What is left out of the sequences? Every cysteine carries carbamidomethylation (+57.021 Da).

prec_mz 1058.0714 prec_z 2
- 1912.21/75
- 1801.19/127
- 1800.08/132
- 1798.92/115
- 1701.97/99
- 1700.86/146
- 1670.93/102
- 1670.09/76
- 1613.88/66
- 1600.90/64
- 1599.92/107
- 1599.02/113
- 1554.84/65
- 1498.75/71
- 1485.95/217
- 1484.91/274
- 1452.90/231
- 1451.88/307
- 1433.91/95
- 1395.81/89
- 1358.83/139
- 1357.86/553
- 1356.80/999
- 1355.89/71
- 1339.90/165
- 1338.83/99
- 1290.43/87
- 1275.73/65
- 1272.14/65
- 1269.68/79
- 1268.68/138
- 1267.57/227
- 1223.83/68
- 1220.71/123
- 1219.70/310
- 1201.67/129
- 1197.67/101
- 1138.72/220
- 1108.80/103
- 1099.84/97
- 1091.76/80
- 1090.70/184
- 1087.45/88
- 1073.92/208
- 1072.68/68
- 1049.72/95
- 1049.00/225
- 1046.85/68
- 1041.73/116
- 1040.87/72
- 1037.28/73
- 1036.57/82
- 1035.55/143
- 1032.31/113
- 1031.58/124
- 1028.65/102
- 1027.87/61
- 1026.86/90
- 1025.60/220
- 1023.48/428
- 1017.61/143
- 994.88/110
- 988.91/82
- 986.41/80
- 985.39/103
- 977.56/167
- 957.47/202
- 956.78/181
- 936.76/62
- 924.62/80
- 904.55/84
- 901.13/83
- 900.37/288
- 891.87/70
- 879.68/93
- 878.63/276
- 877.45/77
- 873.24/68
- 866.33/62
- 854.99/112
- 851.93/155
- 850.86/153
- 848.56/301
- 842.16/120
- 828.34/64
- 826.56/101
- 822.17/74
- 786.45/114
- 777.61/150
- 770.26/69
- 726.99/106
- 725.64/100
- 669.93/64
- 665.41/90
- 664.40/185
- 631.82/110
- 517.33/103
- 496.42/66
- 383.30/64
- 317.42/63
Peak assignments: 317.42 [y3 +LGK]; 517.33 [y5 +AE]; 664.40 [y6 +F]; 777.61 [y7 +L]; 848.56 [y8 +A]; 977.56 [y9 +E]; 1090.70 [y10 +L]; 1219.70 [y11 +E]; 1356.80 [y12 +H]; 1484.91 [y13 +K]; 1613.88 [y14 +E]; 1700.86 [y15 +S]; 1025.60 [b9]; 1138.72 [b10 +L]; 1338.83 [b12 +EA]; 1451.88 [b13 +L]; 1599.02 [b14 +F]; 1670.09 [b15 +A]; 1798.92 [b16 +E]; 1912.21 [b17 +L]; 1072.68 [y10-18]; 1201.67 [y11-18]; 878.63 [b8-18]; 1433.91 [b13-18]; 1049.00 [prec-18^2]; 665.41 [y6 13C]; 879.68 [b8-18 13C]; 1091.76 [y10 13C]; 1220.71 [y11 13C]; 1357.86 [y12 13C]; 1452.90 [b13 13C]; 1485.95 [y13 13C]; 1599.92 [b14 13C]; 1701.97 [y15 13C]
Best candidate: TTIVSEKHELEALFAELGK [0.99]
Elemental formula: C95H155N23O31; Mass error: +1.1 ppm; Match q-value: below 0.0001; Observed mass: 2114.128 Da; Residues whose order the peaks leave open: T1-V4, G18-K19

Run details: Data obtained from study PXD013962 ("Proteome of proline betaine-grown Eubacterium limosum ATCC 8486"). The sample comes from Eubacterium limosum. Recorded for this sample: strain: ATCC 8486; material: cells; medium: defined medium with 50 mM proline betaine; treatment: growth substrate proline betaine. Peptides were produced with trypsin as the protease. Analysis was carried out on Orbitrap Fusion. Fragments were measured at unit resolution, so match them within 0.5 m/z.